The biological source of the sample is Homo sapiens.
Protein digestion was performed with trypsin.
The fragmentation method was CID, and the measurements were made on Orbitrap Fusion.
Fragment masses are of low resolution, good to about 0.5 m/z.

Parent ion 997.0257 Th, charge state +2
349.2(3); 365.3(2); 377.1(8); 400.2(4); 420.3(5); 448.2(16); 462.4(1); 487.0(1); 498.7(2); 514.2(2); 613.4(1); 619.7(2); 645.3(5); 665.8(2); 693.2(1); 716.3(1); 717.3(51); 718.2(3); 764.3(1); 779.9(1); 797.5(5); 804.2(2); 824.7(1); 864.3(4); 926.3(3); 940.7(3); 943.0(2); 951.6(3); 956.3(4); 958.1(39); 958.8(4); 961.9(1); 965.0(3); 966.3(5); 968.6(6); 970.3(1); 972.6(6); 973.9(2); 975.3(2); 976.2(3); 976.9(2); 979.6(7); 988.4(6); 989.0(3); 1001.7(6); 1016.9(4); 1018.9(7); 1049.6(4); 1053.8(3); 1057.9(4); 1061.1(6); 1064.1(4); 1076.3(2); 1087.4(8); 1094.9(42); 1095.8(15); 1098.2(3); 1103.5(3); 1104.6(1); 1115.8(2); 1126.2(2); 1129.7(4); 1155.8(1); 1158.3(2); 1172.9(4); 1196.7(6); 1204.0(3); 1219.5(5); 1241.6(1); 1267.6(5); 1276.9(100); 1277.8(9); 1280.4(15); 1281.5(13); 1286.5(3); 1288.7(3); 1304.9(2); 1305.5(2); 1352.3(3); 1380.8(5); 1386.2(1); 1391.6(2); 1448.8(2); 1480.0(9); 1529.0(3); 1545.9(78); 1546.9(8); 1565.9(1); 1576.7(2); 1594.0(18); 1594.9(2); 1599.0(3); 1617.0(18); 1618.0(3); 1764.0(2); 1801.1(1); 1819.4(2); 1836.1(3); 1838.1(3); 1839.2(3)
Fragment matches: y3 +PQR = 400.2, y7 = 797.5, y9 +GF = 1001.7, y10 +Q = 1129.7, y11 +F = 1276.9, y14 +PGD = 1545.9, y15 +A = 1617.0, b1 +(+229.16)-F = 377.1, b2 +A = 448.2, b5 +PGD = 717.3, b8 +FQG = 1049.6, b9 +F = 1196.7, b10 +A = 1267.6, b11 +L = 1380.8, b12 +V = 1480.0, b13 +N = 1594.0, y14-NH3 = 1529.0, y15-H2O = 1599.0, a1 = 349.2, a2 = 420.3, b5 isotope = 718.2, y11 isotope = 1277.8, y14 isotope = 1546.9, b13 isotope = 1594.9, y15 isotope = 1618.0
Top candidate: (+229.16)-FAPGDFQGFALVNPQR
Certainty: confident
Modifications: a TMT 6/10/11-plex tag on the N-terminus; Molecular formula: C90[13C]4H138N23[15N]O24; Monoisotopic mass: 1992.0420 Da; Precursor mass error: -2.6 ppm; Protein match: Basement membrane-specific heparan sulfate proteoglycan core protein (HSPG2, P98160); Protein's organism: Homo sapiens; Cleavage: one end was not made by the enzyme; Residues the ladder does not order: P3-D5, P14-R16